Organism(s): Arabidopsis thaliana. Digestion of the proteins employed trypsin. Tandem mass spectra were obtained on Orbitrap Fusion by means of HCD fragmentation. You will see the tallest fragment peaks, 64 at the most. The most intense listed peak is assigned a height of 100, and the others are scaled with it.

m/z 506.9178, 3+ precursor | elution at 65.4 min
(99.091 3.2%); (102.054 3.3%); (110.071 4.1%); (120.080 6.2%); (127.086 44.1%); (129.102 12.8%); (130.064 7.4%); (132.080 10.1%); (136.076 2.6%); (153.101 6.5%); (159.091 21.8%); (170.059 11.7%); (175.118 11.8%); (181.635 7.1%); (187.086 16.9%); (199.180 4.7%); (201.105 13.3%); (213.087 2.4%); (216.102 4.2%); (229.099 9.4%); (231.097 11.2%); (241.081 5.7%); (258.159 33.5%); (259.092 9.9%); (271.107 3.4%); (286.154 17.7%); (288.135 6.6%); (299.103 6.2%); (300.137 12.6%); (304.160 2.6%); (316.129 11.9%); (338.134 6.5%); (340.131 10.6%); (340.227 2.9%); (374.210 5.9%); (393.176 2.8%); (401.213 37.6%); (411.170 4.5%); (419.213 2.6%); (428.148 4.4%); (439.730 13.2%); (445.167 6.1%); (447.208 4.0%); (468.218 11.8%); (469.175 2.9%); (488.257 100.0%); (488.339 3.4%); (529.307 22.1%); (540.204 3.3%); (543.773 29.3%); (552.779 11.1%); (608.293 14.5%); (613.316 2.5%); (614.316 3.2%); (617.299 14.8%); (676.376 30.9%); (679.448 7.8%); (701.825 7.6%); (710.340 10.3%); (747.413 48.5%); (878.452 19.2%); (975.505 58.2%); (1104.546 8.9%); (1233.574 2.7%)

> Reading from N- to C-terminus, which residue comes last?
R, that is, arginine.

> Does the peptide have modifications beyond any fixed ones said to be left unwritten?
None.

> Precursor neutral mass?
From (m/z − 1.00728) × 3 we get 1517.732 Da.

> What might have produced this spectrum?
VWEEPMAFKPER
How sure: 99%

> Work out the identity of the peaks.
102.054 (imm(E)); 120.080 (imm(F)); 159.091 (imm(W)); 175.118 (y1); 201.105 (int(PM-CO)); 229.099 (int(PM)); 231.097 (int(EE-CO)); 241.081 (int(EE-H2O)); 258.159 (a2); 259.092 (int(EE)); 286.154 (b2); 288.135 (int(WE-CO)); 300.137 (int(PMA)); 304.160 (y2); 316.129 (int(WE)); 374.210 (y6 2+); 401.213 (y3); 439.730 (y7 2+); 445.167 (int(WEE)); 488.257 (y8 2+); 529.307 (y4); 543.773 (y9-H2O 2+); 552.779 (y9 2+); 608.293 (b10 2+); 617.299 (y10 2+); 676.376 (y5); 701.825 (y11-NH3 2+); 710.340 (y11 2+); 747.413 (y6); 878.452 (y7); 975.505 (y8); 1104.546 (y9)

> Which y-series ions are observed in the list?
y1, y2, y3, y4, y5, y6, y7, y8, y9, y10 and y11.